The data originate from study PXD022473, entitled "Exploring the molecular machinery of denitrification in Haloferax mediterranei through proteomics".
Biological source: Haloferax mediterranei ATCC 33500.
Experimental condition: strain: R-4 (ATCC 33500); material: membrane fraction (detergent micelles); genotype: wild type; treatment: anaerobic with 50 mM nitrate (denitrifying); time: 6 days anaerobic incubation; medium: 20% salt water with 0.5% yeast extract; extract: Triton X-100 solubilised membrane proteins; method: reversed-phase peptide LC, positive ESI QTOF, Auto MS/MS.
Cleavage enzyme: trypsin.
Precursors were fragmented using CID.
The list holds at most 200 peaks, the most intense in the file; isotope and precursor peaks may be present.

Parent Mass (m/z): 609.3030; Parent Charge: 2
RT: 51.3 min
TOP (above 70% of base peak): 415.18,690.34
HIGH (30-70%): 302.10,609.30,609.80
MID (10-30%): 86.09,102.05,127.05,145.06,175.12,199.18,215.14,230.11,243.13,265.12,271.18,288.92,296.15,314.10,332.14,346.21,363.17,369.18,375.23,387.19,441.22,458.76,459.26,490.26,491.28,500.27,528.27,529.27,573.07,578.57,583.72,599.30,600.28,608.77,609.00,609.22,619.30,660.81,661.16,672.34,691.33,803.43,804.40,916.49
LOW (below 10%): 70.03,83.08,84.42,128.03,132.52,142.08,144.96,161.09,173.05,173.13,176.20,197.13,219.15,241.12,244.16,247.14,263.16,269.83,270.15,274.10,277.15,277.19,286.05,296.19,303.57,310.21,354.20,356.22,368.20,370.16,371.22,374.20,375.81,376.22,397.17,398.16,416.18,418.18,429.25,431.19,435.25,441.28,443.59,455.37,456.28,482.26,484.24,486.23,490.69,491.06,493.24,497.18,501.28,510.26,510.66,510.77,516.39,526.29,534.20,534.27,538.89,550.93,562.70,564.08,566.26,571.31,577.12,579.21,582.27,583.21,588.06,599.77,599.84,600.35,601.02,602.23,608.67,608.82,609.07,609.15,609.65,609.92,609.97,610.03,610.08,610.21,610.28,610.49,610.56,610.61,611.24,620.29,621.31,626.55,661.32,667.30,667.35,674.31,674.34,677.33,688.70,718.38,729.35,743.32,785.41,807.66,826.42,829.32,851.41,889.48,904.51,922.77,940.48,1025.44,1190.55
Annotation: y6 = 690.34, b4 = 415.18, b3 = 302.10, parent^2 = 609.30, parent^2 isotope = 609.80, a2 = 145.06, y7 = 803.43, y3 = 375.23, y5 = 619.30, y1 = 175.12, y8^2 = 458.76, y8^2 isotope = 459.26, y4 = 490.26, Imm-L/I = 86.09, b5 = 528.27, y8 = 916.49, b6 = 599.30, a5 = 500.27, y2-NH3 = 271.18, y6-H2O = 672.34, b4-H2O = 397.17, b2 = 173.05, a3 = 274.10, b6-NH3 = 582.27, b4-NH3 = 398.16, b5-H2O = 510.26, y7-H2O = 785.41, internal-ELI = 356.22
Interpretation: N(deam)GELIAEDSIR
Conf.: firm, 99%
Molecular formula: C50H84N14O21; Monoisotopic mass: 1216.5935 Da; Precursor mass error: -1.7 ppm; Matched intensity: 43%; Bonds covered: 8 of 10; Protein's organism: Haloferax mediterranei; Order not shown by the fragments: N1-G2, S9-I10